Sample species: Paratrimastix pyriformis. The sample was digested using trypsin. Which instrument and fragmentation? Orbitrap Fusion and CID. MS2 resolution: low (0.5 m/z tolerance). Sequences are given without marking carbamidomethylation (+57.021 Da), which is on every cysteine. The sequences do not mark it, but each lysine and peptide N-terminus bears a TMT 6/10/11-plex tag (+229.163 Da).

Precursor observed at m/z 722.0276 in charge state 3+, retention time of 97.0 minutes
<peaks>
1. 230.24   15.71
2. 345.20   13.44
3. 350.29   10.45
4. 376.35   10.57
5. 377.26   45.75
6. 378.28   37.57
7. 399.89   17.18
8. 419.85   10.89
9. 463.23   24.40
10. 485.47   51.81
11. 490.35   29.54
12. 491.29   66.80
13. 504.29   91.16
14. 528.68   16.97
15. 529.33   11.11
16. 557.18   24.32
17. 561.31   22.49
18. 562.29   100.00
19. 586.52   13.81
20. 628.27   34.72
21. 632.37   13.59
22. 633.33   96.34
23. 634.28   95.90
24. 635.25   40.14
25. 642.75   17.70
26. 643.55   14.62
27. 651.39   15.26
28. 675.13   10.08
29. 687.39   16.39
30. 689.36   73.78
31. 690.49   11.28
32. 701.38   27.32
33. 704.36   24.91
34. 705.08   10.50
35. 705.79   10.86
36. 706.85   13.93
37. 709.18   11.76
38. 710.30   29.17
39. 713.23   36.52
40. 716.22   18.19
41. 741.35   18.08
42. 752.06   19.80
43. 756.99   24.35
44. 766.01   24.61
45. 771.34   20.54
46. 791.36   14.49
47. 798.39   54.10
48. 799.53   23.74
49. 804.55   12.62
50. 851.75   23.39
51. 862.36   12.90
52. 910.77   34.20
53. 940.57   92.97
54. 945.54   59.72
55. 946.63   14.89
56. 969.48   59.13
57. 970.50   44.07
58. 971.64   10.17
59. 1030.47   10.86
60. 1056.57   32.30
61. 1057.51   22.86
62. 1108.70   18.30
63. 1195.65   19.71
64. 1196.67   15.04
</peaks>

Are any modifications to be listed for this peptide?
No reportable modification.

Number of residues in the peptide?
Its length is 17 residues.

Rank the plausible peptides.
DPDAIGFYSPTHPNFTR
Assignment confidence: 99%
Other contenders: none

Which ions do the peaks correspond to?
345.20: b1, 485.47: y8²⁺, 528.68: y9²⁺, 557.18: b3, 628.27: b4, 634.28: y5, 635.25: y5 isotope, 716.22: prec-H2O³⁺, 741.35: b5, 756.99: b12-H2O²⁺, 766.01: b12²⁺, 771.34: y6, 798.39: b6, 799.53: b6 isotope, 804.55: y14²⁺, 862.36: y15²⁺ or b14-H2O²⁺, 910.77: y16²⁺, 969.48: y8, 970.50: y8 isotope, 1056.57: y9, 1057.51: y9 isotope, 1195.65: b9, 1196.67: b9 isotope